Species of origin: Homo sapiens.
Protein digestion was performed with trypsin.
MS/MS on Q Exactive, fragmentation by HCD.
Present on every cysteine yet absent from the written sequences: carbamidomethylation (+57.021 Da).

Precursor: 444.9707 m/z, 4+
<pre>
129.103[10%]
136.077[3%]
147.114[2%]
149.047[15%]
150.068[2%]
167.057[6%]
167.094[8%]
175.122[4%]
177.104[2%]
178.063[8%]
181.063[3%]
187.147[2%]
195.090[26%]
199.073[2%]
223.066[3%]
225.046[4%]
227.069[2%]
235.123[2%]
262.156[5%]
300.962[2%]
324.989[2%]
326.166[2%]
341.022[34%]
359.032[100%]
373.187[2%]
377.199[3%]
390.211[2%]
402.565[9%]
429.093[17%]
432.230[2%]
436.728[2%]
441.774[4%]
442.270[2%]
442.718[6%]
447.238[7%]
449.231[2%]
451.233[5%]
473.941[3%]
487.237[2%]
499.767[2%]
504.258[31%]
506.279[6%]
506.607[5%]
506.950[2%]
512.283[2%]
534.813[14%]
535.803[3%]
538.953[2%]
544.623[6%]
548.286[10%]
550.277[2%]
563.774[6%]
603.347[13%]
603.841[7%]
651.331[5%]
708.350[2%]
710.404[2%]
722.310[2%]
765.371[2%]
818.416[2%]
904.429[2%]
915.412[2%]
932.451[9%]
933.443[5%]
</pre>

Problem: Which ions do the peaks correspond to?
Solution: 175.122 [y1], 262.156 [y2], 390.211 [y3], 447.238 [y4], 504.258 [y5], 651.331 [y6], 326.166 [y6^2], 708.350 [y7], 765.371 [y8], 195.090 [b2], 377.199 [b8^2], 442.718 [b9^2], 563.774 [b12^2], 373.187 [y3-NH3], 487.237 [y5-NH3], 167.094 [a2]

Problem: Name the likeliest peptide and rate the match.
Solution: GHPIPHGGMQGGFGGQSR
ID confidence: firm

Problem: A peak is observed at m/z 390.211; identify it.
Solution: The peak at m/z 390.211 is y3: the last 3 residues (QSR), charge 1+.

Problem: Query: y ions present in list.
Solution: y1, y2, y3, y4, y5, y6, y7 and y8.